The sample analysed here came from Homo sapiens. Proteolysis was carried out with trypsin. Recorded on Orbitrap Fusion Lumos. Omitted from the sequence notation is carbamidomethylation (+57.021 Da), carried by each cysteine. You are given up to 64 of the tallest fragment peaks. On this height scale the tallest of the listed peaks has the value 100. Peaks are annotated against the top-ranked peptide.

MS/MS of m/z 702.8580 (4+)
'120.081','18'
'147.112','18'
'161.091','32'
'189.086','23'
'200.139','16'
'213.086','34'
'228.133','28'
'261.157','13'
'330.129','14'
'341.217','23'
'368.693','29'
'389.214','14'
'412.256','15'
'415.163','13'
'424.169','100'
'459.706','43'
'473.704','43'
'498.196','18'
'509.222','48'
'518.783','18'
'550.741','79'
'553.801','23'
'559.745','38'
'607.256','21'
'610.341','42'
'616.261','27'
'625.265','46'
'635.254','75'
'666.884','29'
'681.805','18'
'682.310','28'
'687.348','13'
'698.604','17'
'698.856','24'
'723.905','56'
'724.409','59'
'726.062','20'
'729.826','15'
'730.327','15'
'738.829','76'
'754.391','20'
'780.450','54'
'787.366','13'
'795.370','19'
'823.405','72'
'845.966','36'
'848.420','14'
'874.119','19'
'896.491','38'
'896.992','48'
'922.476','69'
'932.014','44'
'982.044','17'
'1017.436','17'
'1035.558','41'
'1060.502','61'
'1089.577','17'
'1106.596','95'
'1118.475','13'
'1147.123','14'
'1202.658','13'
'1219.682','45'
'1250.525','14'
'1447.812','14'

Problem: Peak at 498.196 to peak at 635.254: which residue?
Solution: gap=137.058; residue=histidine (H); residue mass=137.059

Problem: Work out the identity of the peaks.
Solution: y1+ +K 147.112, y2+ +N 261.157, y3+ +Q 389.214, y6+ +YRD 823.405, y7+ +V 922.476, y8+ +L 1035.558, y9+ +A 1106.596, y9++ 553.801, y10+ +L 1219.682, y10++ 610.341, y11++ +I 666.884, y12++ +N 723.905, y13++ +L 780.450, y14++ +M 845.966, y15++ +T 896.491, y16++ +A 932.014, y23+++ 874.119, b2+ +TS 189.086, b5+ +GHD 498.196, b6+ +H 635.254, b8++ +PD 424.169, b9++ +V 473.704, b10+ +A 1017.436, b10++ 509.222, b11+ +T 1118.475, b11++ 559.745, b12++ +M 625.265, b13++ +L 681.805, b14++ +N 738.829, b15++ +I 795.370, y9-NH3+ 1089.577, y10-NH3+ 1202.658, b8-H2O++ 415.163, b11-H2O++ 550.741, b12-H2O++ 616.261, b14-H2O++ 729.826, a2+ 161.091, a6+ 607.256, precursor-NH3++++ 698.604, internal LN-CO 200.139, internal PD 213.086, internal LN 228.133, internal LNI 341.217, internal NILA 412.256, b13++ isotope 682.310, precursor-NH3++++ isotope 698.856, y12++ isotope 724.409, b14-H2O++ isotope 730.327, y15++ isotope 896.992

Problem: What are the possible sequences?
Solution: TSGHDHPDVATMLNILALVYRDQNK
Probability correct: 99%

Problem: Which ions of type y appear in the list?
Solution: y1, y2, y3, y6, y7, y8, y9, y10, y11, y12, y13, y14, y15, y16 and y23.

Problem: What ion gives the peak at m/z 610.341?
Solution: The signal at m/z 610.341 corresponds to y10++, namely the last 10 residues (LALVYRDQNK), charge 2+.

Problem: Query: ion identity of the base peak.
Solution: That peak, m/z 424.169, is b8++: the first 8 residues (TSGHDHPD), charge 2+.

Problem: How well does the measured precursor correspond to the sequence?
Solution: The expected m/z is 702.8579, making the error +0.2 ppm.